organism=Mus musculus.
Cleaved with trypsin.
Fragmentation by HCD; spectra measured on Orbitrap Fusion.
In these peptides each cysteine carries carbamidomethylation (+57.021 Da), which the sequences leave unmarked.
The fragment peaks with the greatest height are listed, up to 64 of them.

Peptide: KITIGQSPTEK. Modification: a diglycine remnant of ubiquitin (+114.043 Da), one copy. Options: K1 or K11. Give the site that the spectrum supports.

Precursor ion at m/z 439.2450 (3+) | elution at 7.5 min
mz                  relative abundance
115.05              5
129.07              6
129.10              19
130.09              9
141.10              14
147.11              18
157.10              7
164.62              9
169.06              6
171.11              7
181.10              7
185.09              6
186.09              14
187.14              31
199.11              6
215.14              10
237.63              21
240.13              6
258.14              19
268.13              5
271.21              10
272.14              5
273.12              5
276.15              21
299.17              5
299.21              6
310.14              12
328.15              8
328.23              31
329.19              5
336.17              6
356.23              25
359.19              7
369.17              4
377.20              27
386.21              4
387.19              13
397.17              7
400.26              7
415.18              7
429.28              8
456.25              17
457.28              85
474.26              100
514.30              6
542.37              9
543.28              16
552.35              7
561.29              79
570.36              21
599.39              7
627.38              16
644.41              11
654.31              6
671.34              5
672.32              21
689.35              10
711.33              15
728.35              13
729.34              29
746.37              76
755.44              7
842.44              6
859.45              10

The modification is located at K1, i.e. K[+114.0429]ITIGQSPTEK. The ion evidence from b3 at 457.28, y4 at 474.26 and y5 at 561.29 matches a modified K1 and not a modification on K11.

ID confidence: 0.99
What each peak is:
147.11	y1
276.15	y2
377.20	y3
474.26	y4
237.63	y4 2+
561.29	y5
689.35	y6
746.37	y7
859.45	y8
356.23	b2
457.28	b3
570.36	b4
627.38	b5
755.44	b6
129.10	y1-H2O
130.09	y1-NH3
258.14	y2-H2O
359.19	y3-H2O
456.25	y4-H2O
543.28	y5-H2O
272.14	y5-H2O 2+
671.34	y6-H2O
672.32	y6-NH3
336.17	y6-H2O 2+
728.35	y7-H2O
729.34	y7-NH3
552.35	b4-H2O
328.23	a2
429.28	a3
542.37	a4
599.39	a5
157.10	SP-CO internal
171.11	IG internal
181.10	PT-H2O internal
185.09	SP internal
186.09	GQ internal
187.14	IT-CO internal
199.11	PT internal
215.14	IT internal
273.12	GQS internal
299.17	IGQ internal
310.14	PTE-H2O internal
328.15	PTE internal
386.21	IGQS internal
415.18	SPTE internal